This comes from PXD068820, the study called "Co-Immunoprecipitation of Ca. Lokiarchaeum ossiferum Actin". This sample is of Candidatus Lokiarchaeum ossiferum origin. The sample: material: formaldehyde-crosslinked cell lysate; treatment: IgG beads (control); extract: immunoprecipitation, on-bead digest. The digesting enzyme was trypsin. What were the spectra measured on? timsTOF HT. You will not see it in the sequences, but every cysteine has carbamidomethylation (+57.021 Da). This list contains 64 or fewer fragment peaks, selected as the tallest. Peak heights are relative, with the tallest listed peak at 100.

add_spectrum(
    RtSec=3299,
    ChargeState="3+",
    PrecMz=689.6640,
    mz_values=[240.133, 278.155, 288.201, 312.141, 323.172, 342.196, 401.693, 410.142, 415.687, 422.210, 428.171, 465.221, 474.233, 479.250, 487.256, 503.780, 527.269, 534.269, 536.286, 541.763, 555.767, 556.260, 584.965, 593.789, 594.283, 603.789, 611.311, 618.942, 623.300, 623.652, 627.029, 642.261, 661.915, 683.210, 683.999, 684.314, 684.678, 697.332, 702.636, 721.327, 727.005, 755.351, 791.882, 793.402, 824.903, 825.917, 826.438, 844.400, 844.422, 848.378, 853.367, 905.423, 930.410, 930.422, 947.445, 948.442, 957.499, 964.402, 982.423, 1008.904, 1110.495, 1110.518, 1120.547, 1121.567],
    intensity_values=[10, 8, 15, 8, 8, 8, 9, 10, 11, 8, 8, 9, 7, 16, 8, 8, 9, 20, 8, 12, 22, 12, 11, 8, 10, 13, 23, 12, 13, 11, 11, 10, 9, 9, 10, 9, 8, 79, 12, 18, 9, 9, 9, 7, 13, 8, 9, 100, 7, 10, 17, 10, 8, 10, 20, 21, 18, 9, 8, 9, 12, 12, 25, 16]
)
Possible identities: {"EKYPDSQVYIFYMDIR": "99%"}
Modified residues: none
Elemental formula: C96H139N21O28S
Calculated monoisotopic mass: 2065.9819 Da
Mass error: -5.7 ppm
Cleavages seen: 8 of 15
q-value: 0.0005
Protein match: CoB--CoM heterodisulfide reductase iron-sulfur subunit A (NEF87_002030, A0ABY6HQG4)
Order not shown by the fragments: E1-K2, Y3-Q7, M13-D14, I15-R16
Fragment assignments:
b2-H2O: 240.133
y2: 288.201
b7-H2O^2: 415.687
b8-H2O^2: 465.221
b8^2: 474.233
y7^2: 479.250
y4: 534.269
b9^2: 555.767
b10-NH3^2: 603.789
p-NH3^3: 683.999
y5: 697.332
y6: 844.400
b7: 848.378
y14^2: 905.423
b8-NH3: 930.422
b8: 947.445
b8 M+1: 948.442
y7: 957.499
b9: 1110.518
y8: 1120.547